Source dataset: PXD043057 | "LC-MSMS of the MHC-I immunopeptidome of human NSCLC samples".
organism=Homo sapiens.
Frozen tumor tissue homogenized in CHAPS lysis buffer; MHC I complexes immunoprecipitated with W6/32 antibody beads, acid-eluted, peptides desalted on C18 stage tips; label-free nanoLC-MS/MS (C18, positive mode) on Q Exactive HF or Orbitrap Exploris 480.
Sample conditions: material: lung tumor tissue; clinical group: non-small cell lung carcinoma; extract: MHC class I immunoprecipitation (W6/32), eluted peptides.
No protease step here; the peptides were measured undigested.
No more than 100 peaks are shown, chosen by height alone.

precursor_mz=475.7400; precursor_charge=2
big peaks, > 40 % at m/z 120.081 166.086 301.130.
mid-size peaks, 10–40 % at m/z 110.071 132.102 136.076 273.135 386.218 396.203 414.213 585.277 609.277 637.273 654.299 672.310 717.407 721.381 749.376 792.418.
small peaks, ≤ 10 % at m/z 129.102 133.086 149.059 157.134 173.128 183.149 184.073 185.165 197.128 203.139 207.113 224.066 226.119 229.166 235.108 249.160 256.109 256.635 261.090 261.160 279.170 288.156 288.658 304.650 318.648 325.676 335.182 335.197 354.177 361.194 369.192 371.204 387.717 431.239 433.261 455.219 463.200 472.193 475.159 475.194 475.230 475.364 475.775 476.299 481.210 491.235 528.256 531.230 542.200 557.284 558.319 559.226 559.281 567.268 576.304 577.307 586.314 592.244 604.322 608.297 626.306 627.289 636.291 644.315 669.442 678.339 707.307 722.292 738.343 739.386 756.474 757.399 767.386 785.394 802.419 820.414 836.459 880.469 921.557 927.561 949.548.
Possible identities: {"HYINGSLF": 0.99}
Formula: C45H63N11O12
Theoretical neutral mass: 949.4658 Da
Mass error: -0.3 ppm
Intensity explained: 54%
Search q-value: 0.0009
Protein match: LIM domain transcription factor LMO4 (LMO4, P61968)
Precursor neutral mass: 949.465 Da
Order not shown by the fragments: H1-Y2
Annotated peaks:
110.071,immonium H
120.081,immonium F
136.076,immonium Y
166.086,y1
261.160,y2-H2O
273.135,a2
279.170,y2
301.130,b2
386.218,a3
396.203,b3-H2O
414.213,b3
528.256,b4
557.284,a5
567.268,b5-H2O
585.277,b5
644.315,a6
654.299,b6-H2O
672.310,b6
757.399,a7
767.386,b7-H2O
785.394,b7